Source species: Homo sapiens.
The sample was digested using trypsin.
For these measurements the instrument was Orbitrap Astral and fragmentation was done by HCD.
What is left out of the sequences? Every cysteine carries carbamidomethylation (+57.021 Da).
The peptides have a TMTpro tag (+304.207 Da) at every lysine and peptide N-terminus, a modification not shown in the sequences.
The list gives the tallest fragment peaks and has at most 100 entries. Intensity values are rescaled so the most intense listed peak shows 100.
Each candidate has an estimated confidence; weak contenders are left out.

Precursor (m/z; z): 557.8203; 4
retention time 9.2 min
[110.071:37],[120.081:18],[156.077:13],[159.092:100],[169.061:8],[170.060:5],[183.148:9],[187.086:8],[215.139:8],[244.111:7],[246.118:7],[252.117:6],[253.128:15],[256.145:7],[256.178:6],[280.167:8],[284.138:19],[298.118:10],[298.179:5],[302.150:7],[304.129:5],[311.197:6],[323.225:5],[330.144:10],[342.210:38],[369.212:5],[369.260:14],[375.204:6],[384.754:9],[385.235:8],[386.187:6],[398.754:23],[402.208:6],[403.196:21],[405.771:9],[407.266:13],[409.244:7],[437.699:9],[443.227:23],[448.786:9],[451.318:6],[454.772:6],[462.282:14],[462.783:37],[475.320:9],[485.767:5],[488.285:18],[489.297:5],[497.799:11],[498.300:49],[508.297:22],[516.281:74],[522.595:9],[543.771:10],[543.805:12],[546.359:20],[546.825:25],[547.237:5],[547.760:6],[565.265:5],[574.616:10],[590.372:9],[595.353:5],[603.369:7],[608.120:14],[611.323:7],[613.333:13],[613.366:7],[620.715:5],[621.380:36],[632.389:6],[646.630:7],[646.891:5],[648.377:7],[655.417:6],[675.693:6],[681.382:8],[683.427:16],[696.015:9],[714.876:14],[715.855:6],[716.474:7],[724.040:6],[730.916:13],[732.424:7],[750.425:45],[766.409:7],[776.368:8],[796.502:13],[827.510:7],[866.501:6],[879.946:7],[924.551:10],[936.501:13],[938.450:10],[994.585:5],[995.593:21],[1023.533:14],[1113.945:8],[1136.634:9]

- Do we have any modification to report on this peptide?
  No, none.

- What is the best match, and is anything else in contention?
  LQHIQAPLSWELVRPH
Probability: 0.99

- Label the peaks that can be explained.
  imm(H) 110.071
y1 156.077
imm(W) 159.092
y2 253.128
internal VR 256.178
y5++ 311.197
b3++ 342.210
internal APLS 369.212
internal LVR 369.260
b4++ 398.754
b5++ 462.783
b6-H2O++ 489.297
b6++ 498.300
y4 508.297
b2 546.359
b7++ 546.825
b8++ 603.369
y5 621.380
b9++ 646.891
a3 655.417
b10-H2O++ 730.916
y6-H2O 732.424
y6 750.425
b4 796.502
b5 924.551
y7 936.501
b6 995.593
y8 1023.533
y9 1136.634

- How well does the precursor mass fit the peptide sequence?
  That is an error of -1.3 ppm, since the calculated m/z is 557.8210.

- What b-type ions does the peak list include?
  b2, b3, b4, b5, b6, b7, b8 and b9.